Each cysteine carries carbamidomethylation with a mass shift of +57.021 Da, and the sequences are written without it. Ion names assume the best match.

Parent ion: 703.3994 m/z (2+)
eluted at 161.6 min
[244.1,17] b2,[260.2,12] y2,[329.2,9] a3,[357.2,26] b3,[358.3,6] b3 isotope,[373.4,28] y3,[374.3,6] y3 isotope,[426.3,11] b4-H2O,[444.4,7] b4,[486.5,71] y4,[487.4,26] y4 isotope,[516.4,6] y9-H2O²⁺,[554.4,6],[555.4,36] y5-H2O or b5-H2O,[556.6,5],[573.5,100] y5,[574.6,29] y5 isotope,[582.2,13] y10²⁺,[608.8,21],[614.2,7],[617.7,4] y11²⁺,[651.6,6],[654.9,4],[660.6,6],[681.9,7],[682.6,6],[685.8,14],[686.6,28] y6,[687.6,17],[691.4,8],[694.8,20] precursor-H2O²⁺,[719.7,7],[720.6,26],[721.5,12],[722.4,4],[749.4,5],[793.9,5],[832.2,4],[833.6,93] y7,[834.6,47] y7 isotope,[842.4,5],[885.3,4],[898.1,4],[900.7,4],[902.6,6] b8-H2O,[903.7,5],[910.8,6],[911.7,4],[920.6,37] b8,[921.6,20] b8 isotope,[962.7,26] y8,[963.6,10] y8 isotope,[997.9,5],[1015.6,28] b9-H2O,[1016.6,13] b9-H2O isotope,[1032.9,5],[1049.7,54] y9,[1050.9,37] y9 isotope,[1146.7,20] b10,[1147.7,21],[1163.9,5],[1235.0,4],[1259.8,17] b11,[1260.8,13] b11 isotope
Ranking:
1. (+43.01)-EALSEFLSIILK - good, 85%
Calculated mass: 1404.7864 Da
Precursor mass error: -1.6 ppm
Bond coverage: 11 of 11
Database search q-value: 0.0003
From protein: Alkaline phosphatase synthesis sensor protein PhoR (phoR, P23545)
Position in protein: 385-396
Observed mass: 1404.784 Da
Order taken from the database: none

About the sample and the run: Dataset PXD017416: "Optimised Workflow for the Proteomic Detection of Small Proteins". Sample from Bacillus subtilis subsp. subtilis str. 168. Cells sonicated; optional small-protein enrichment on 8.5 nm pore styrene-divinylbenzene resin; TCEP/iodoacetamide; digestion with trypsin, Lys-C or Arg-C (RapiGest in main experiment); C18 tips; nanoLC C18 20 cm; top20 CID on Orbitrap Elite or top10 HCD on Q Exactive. Recorded for this sample: strain: 168 trp+; material: cells; extract: Lys-C digest; method: LTQ Orbitrap Elite, CID. Peptides were produced with trypsin as the protease. How were the ions fragmented? By CID. Expect fragment mass errors of up to 0.5 m/z.